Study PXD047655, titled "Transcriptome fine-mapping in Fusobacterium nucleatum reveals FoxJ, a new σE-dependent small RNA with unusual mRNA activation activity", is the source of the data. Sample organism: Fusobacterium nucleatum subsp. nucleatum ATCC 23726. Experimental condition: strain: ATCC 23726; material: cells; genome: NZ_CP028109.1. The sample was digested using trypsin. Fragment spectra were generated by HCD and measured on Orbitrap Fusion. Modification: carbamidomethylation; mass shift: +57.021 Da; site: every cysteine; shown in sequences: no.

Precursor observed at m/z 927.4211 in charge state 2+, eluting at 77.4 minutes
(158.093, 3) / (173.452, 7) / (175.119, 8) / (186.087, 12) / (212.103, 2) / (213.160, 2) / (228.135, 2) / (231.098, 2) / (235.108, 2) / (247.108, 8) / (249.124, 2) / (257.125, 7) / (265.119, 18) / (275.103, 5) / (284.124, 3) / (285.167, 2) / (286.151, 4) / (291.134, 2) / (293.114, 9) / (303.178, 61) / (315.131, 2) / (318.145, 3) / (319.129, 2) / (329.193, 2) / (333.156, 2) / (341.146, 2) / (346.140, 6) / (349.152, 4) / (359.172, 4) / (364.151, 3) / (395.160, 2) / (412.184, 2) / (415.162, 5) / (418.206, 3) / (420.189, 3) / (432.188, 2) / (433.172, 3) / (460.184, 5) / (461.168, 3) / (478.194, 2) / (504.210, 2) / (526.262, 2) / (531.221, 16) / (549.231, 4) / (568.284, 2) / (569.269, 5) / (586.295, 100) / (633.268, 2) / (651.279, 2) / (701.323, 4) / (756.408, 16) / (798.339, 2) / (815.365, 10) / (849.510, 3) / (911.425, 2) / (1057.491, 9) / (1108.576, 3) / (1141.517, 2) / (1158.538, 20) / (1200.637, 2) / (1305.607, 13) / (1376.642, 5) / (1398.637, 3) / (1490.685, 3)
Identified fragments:
* 175.12 = y1 +R
* 303.18 = y2 +Q
* 418.21 = y3 +D
* 586.30 = y5 +PA
* 701.32 = y6 +D
* 815.37 = y7 +N
* 1057.49 = y9 +EL
* 1158.54 = y10 +T
* 1305.61 = y11 +F
* 1376.64 = y12 +A
* 1490.69 = y13 +N
* 293.11 = b2 +EY
* 364.15 = b3 +A
* 478.19 = b4 +N
* 549.23 = b5 +A
* 158.09 = y1-NH3
* 285.17 = y2-H2O
* 286.15 = y2-NH3
* 568.28 = y5-H2O
* 569.27 = y5-NH3
* 798.34 = y7-NH3
* 911.43 = y8-NH3
* 1141.52 = y10-NH3
* 275.10 = b2-H2O
* 346.14 = b3-H2O
* 460.18 = b4-H2O
* 461.17 = b4-NH3
* 531.22 = b5-H2O
* 265.12 = a2
* 186.09 = AN internal
* 228.14 = LN internal
* 231.10 = TE internal
* 235.11 = YA internal
* 249.12 = FT internal
* 257.13 = ANA internal
* 284.12 = DPA internal
* 315.13 = ADQ internal
* 333.16 = NAF internal
* 349.15 = YAN internal
* 412.18 = PADQ internal
* 420.19 = YANA internal
ID: EYANAFTELNDPADQR
How sure: 99%
Modifications: none
Molecular formula: C79H116N22O30
Calculated mass: 1852.8228 Da
Precursor error: +2.6 ppm
Bonds covered: 12 of 15
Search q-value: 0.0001
From protein: Lysine--tRNA ligase (lysS, Q8RG52)
Location: 409-424
Observed mass: 1852.828 Da
Order not fixed by the main ion series: E1-Y2, E8-L9, P12-A13